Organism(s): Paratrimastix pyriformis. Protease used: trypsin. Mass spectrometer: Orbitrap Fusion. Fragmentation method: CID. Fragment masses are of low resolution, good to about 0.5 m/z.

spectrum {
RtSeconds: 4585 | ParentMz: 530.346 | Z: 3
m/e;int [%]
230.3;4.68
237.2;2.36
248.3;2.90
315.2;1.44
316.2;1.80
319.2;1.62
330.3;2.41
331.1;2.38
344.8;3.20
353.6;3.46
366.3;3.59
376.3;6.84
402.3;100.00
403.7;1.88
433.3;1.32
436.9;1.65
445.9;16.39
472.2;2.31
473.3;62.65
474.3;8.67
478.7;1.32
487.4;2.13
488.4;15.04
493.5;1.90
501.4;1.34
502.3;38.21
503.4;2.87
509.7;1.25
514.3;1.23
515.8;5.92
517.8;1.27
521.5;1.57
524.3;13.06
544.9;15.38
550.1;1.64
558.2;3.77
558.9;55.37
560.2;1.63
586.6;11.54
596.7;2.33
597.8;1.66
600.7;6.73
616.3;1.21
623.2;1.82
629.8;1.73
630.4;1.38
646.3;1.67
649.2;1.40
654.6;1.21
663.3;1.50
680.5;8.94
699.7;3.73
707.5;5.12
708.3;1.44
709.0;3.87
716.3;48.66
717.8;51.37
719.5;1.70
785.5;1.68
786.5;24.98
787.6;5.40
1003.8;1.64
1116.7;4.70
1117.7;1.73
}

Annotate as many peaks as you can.
y2(2+) 237.2
b2(2+) 344.8
y1 376.3
b3(2+) 402.3
b4(2+) 445.9
y2 473.3
y2 iso1 474.3
b5(2+) 502.3
precursor-18(3+) 524.3
b6(2+) 558.9
y3 586.6
y4 699.7
y5 or b3-17 786.5
b6 1116.7
b6 iso1 1117.7

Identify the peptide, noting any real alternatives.
[TMT6plex]-TK[TMT6plex]DSLLPK[TMT6plex] (prob. 99%)

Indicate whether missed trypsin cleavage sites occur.
1 missed, following K2.

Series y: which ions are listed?
y1, y2, y3 and y4.

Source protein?
H/ACA ribonucleoprotein complex subunit (PAPYR_1175, A0ABQ8USB6), residues 124 to 131.